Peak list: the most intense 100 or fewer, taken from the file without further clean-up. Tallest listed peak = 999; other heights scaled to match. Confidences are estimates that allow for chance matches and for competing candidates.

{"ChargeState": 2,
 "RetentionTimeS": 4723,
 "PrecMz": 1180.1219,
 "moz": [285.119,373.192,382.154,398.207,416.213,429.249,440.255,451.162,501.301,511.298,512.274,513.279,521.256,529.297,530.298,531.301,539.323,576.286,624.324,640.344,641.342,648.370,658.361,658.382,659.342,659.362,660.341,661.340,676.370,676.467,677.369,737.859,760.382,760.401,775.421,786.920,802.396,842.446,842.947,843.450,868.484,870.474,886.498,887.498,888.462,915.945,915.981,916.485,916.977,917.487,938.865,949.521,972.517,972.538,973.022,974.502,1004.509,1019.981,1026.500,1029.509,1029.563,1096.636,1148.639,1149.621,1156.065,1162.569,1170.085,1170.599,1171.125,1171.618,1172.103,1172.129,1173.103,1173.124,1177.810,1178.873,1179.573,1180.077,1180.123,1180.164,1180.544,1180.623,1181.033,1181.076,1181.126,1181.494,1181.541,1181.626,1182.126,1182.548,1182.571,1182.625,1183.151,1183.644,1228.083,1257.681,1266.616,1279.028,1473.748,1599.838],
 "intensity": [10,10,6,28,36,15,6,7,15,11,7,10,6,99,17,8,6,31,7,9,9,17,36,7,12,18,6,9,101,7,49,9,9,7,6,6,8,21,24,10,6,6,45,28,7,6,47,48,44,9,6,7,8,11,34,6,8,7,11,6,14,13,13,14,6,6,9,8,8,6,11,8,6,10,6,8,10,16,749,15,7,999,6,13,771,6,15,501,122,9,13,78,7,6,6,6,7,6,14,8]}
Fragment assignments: 429.249: y4 | 576.286: y5 | 760.401: y7 | 888.462: y8 | 1473.748: y13 | 842.446: y15^2+ | 915.981: y16^2+ | 972.517: y17^2+ | 416.213: b4 | 529.297: b5 | 676.370: b6 | 886.498: b8 | 1096.636: b10 | 1599.838: b14 | 285.119: b3-18 | 398.207: b4-18 | 512.274: b5-17 | 658.361: b6-18 | 659.342: b6-17 | 868.484: b8-18 | 501.301: a5 | 648.370: a6 | 1171.125: p-18^2+ | 1180.123: p^2+ | 530.298: b5 iso1 | 531.301: b5 iso2 | 659.362: b6-18 iso1 | 660.341: b6-17 iso1 | 677.369: b6 iso1 | 842.947: y15^2+ iso1 | 843.450: y15^2+ iso2 | 887.498: b8 iso1 | 916.485: y16^2+ iso1 | 1171.618: p-18^2+ iso1 | 1172.129: p-18^2+ iso2 | 1180.623: p^2+ iso1 | 1181.126: p^2+ iso2 | 1181.626: p^2+ iso3
Matches:
1. NSTIIFPLPIDM[Oxidation]LQAIM[Oxidation]GPKQ - 99%
Molecular formula: C106H175N25O31S2
Monoisotopic mass: 2358.2327 Da
Precursor error: -1.5 ppm
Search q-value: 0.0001
Source protein: STOM protein (STOM, A8E4P3)
Protein's organism: Bos taurus
Observed mass: 2358.229 Da

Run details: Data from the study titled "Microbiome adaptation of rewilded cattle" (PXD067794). The sample material stems from Bos taurus. Conditions of this sample: material: feces; setting: rewilded free-ranging herd, forest and coastal foraging; extract: microbial cell protein, in-gel tryptic digest. The proteins were cleaved with trypsin. Data were collected on timsTOF Pro.